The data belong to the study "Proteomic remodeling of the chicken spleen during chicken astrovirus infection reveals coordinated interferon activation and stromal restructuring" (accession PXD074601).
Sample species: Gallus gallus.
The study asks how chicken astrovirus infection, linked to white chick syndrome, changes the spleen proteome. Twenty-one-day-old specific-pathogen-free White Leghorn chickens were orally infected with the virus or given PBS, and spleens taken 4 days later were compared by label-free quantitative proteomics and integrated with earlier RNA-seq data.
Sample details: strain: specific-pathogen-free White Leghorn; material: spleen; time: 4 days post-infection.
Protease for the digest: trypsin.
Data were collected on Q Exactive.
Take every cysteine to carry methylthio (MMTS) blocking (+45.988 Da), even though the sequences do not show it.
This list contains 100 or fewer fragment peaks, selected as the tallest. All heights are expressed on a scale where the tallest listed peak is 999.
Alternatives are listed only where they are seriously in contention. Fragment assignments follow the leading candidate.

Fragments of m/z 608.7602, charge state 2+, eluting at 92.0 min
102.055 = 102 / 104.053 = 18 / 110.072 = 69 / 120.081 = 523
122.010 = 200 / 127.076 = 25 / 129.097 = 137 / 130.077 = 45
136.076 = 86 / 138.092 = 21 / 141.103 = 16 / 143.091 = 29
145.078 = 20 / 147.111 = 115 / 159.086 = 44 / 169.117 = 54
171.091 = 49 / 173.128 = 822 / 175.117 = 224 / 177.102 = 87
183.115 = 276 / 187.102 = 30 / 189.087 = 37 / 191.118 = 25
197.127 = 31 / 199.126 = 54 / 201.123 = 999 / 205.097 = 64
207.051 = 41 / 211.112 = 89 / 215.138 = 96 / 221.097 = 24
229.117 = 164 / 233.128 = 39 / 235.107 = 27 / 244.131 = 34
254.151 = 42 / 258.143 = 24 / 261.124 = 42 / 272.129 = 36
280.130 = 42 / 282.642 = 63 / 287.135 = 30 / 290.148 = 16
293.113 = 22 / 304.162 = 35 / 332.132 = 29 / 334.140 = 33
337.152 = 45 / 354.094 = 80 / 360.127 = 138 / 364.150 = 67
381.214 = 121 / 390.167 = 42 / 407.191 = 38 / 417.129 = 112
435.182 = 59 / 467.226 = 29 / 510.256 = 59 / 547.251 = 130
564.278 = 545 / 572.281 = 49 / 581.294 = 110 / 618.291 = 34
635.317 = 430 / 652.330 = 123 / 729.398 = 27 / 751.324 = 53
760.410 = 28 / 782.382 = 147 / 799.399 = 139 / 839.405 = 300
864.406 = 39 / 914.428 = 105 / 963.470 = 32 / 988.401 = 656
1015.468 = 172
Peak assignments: 175.117 [y1]; 304.162 [y2]; 467.226 [y3]; 564.278 [y4]; 635.317 [y5]; 782.382 [y6]; 839.405 [y7]; 988.401 [y8]; 229.117 [b2]; 287.135 [y2-NH3]; 547.251 [y4-NH3]; 618.291 [y5-NH3]; 417.129 [b4-H2O]; 102.055 [a1]; 201.123 [a2]; 177.102 [int(GF-CO)]; 205.097 [int(GF)]; 233.128 [int(PY-CO)]; 261.124 [int(PY)]; 293.113 [int(YE)]; 354.094 [int(CGF)]; 390.167 [int(PYE)]; 120.081 [immonium F]; 136.076 [immonium Y]
Peptide: EVCGFAPYER
ID confidence: 0.99
Modifications: only the fixed ones
Theoretical neutral mass: 1215.5053 Da
Error: +0.5 ppm
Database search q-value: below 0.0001
Species: Gallus gallus
Observed mass: 1215.506 Da
Residues the ladder does not order: E1-V2